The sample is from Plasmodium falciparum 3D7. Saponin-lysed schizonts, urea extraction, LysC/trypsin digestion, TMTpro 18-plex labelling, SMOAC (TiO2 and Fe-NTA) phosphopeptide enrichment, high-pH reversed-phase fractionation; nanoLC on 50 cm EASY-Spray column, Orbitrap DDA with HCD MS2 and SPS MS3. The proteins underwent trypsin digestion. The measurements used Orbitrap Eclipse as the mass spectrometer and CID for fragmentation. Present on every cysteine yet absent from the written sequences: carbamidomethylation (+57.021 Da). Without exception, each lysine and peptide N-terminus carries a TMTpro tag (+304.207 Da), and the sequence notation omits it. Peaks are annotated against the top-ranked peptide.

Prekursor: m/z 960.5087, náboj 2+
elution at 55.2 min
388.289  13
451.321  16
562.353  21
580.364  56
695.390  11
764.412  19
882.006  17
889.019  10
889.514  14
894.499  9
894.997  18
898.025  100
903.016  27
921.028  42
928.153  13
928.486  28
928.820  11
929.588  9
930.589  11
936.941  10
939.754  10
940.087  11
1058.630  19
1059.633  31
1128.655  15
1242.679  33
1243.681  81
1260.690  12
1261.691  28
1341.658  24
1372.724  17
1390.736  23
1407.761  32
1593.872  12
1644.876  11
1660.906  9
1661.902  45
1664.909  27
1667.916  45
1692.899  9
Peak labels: 451.32 is y1, 562.35 is y2-H2O, 580.36 is y2, 695.39 is y3, 764.41 is y4-H3PO4, 929.59 is b5, 1058.63 is b6, 1242.68 is b8-H3PO4
What it could be:
- RLNLQES(+79.97)DEK, 0.99
Modifications: phosphorylation on S7
Formula: C66[13C]14H137N18[15N]4O29P
Cleavages seen: 5 of 9
Protein match: AP2 domain transcription factor, putative (PF3D7_1107800, Q8IIS4)
Protein positions: 213-222
Species: Plasmodium falciparum
Residues whose order the peaks leave open: R1-Q5